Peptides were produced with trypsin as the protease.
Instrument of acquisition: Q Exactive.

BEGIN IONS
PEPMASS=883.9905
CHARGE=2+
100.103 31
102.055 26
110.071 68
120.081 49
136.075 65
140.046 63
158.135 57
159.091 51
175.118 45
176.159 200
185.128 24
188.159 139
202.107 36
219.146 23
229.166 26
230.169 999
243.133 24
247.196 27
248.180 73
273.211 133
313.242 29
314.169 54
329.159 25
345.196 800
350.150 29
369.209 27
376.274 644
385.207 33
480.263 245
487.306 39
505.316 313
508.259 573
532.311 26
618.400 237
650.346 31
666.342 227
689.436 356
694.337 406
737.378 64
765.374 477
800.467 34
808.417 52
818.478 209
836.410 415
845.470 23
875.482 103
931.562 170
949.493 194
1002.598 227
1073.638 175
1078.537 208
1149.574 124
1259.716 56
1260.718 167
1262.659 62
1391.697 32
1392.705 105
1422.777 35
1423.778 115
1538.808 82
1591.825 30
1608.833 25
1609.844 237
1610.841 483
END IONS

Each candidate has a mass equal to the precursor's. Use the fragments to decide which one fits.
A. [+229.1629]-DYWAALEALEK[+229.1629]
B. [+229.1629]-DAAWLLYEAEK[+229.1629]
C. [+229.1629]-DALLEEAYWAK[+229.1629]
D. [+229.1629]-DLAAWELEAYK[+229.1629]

Answer A: [+229.1629]-DYWAALEALEK[+229.1629].

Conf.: 99%
Assigned peaks: 230.169 [intact tag], 345.196 [b1], 376.274 [y1], 508.259 [b2], 765.374 [b4], 836.410 [b5], 694.337 [b3], 689.436 [y4], 505.316 [y2], 480.263 [a2], 618.400 [y3], 666.342 [a3], 1002.598 [y7], 818.478 [y5], 1078.537 [b7], 949.493 [b6], 1073.638 [y8], 931.562 [y6], 1149.574 [b8], 136.075 [immonium Y], 737.378 [a4], 1262.659 [b9], 1259.716 [y9], 314.169 [ALE internal], 808.417 [a5], 159.091 [immonium W], 487.306 [y2-18], 1422.777 [y10], 800.467 [y5-18], 385.207 [AALE internal], 1391.697 [b10], 350.150 [YW internal], 102.055 [immonium E], 329.159 [WAA internal], 243.133 [LE internal], 185.128 [AL internal]